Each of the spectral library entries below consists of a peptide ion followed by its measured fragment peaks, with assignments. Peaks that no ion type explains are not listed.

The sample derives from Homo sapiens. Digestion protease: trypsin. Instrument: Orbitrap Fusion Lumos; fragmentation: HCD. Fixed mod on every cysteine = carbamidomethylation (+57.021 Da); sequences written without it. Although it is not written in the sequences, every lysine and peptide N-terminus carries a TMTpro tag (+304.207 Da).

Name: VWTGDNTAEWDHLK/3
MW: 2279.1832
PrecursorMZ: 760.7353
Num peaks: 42
110.071 37 immonium H
159.091 34 immonium W
223.155 5 internal HL-CO
225.098 5 internal DH-CO
251.150 7 internal HL
253.093 8 internal DH
305.214 18 cleaved tag
351.235 30 y3++
376.288 15 a1
404.283 54 b1
408.749 8 y4++
439.172 8 internal WDH
451.320 100 y1
501.788 9 y5++
502.290 9 y5++ M+1
564.404 78 y2
590.362 25 b2
601.828 5 y7++
691.410 19 b3
701.463 47 y3
748.432 7 b4
755.065 18 prec-NH3+++
816.490 30 y4
845.920 6 y12++
858.900 8 b12++
859.401 12 b12++ M+1
863.458 31 b5
938.961 5 y13++
977.500 19 b6
1002.570 21 y5
1060.534 28 b7-H2O
1078.550 12 b7
1131.607 8 y6
1132.612 8 y6 M+1
1149.585 13 b8
1202.648 6 y7
1203.651 8 y7 M+1
1261.609 5 b9-NH3
1278.629 32 b9
1464.707 5 b10
1579.734 22 b11
1580.737 31 b11 M+1
Assignment confidence: 99%

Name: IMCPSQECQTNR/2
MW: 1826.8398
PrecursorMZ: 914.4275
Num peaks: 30
175.119 19 y1
272.135 6 y2-NH3
305.214 20 cleaved tag
373.182 4 y3-NH3
390.209 6 y3
390.303 40 a1
418.298 72 b1
518.268 7 y4
549.339 34 b2
661.270 4 y5-NH3
678.298 26 y5
681.375 17 a3
709.369 40 b3
807.341 9 y6
893.452 7 b5
905.421 7 prec-H2O++
905.914 25 prec-NH3++
918.374 3 y7-NH3
935.398 7 y7
1021.513 9 b6
1022.430 5 y8
1102.457 7 y9-NH3
1119.484 76 y9
1150.556 15 b7
1262.488 4 y10-NH3
1279.514 43 y10
1310.588 6 b8
1392.542 4 y11-H2O
1393.532 7 y11-NH3
1410.555 100 y11
Assignment confidence: 99%

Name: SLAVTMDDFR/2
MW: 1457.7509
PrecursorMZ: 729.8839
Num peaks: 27
120.081 3 immonium F
158.092 2 y1-NH3
175.119 12 y1
305.160 6 y2-NH3
305.214 2 cleaved tag
322.187 100 y2
364.252 2 a1
392.247 8 b1
420.188 2 y3-NH3
437.214 19 y3
477.336 2 a2
505.331 8 b2
535.215 2 y4-NH3
576.368 18 b3
647.442 2 a4
675.437 14 b4
683.281 2 y5
720.876 2 prec-H2O++
758.473 2 b5-H2O
776.484 6 b5
784.329 3 y6
883.396 3 y7
907.525 2 b6
954.434 7 y8
1022.551 7 b7
1067.517 6 y9
1137.578 24 b8
Assignment confidence: 99%